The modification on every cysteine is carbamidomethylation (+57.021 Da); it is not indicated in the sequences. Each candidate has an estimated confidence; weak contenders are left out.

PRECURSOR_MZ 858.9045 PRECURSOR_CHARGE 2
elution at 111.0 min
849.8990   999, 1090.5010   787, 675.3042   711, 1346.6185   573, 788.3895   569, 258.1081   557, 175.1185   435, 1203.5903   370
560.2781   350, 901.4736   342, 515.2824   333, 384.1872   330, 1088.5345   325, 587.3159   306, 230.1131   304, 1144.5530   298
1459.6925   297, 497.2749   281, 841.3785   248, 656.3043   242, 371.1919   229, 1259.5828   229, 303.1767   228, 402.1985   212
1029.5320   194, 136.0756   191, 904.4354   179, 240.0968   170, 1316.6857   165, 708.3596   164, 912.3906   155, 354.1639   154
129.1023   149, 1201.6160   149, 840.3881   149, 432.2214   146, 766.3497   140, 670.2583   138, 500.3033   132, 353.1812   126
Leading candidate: QEISDDQLLDQEQR, high
Chemical formula: C69H113N21O30; Monoisotopic mass: 1715.7962 Da; Precursor error: -1.0 ppm; Matched intensity: 59%; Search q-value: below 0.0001; Precursor neutral mass: 1715.794 Da; Order taken from the database: Q1-E2
Peak labels:
* 175.1185 = y1
* 230.1131 = a2
* 240.0968 = b2-H2O
* 258.1081 = b2
* 303.1767 = y2
* 353.1812 = b3-H2O
* 354.1639 = b3-NH3
* 371.1919 = b3
* 432.2214 = y3
* 560.2781 = y4
* 675.3042 = y5
* 788.3895 = y6
* 849.8990 = precursor-H2O^2+
* 901.4736 = y7
* 912.3906 = b8-NH3
* 1029.5320 = y8
* 1144.5530 = y9
* 1259.5828 = y10
* 1346.6185 = y11
* 1459.6925 = y12

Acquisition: Sample conditions: organism: Synechococcus; treatment: cyanophage infection. The digestion used trypsin. MS2 spectra: HCD, acquired on Q Exactive.